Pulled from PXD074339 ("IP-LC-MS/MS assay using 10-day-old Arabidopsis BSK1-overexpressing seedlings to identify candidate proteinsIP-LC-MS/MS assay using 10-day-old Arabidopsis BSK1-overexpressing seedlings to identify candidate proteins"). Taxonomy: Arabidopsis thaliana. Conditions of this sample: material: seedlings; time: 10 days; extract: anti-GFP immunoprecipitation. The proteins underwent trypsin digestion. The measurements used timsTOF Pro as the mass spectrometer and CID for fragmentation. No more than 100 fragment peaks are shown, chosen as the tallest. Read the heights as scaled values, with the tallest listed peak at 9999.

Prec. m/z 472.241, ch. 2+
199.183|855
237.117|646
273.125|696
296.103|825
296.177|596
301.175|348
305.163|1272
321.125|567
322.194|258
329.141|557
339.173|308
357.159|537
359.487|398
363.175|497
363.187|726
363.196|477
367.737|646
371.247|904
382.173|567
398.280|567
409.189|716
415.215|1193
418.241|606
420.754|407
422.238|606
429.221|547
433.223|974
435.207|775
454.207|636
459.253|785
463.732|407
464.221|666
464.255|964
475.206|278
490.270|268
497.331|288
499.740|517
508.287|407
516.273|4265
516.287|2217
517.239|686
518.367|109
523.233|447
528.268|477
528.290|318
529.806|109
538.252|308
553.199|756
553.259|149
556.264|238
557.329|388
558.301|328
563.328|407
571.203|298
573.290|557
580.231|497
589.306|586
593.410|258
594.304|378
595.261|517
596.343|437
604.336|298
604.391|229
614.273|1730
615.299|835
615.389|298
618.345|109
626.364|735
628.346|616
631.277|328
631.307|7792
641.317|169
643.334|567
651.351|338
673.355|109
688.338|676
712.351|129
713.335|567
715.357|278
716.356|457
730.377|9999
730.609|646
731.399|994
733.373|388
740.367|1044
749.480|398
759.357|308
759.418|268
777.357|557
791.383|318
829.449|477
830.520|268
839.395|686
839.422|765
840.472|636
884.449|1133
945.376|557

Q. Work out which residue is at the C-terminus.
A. Arginine, i.e. R.

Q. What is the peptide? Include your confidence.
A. NVVDGHFR
Reliability: secure, 99%
Close rivals: -

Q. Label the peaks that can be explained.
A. y6 (730.38), y5 (631.31), y4 (516.27), y5-NH3 (614.27), y2-NH3 (305.16), y3 (459.25), internal VDGH (409.19), y6-NH3 (713.34), y7 (829.45), prec-NH3^2+ (463.73), y2 (322.19), y6-H2O (712.35)

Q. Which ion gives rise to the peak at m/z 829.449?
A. For m/z 829.449, the assignment is y7: the last 7 residues (VVDGHFR), charge 1+.

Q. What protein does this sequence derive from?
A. 1-phosphatidylinositol-3-phosphate 5-kinase FAB1B (FAB1B, Q9LUM0), residues 379 to 386 (other genes whose proteins hold it: 4).

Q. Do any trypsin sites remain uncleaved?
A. Zero.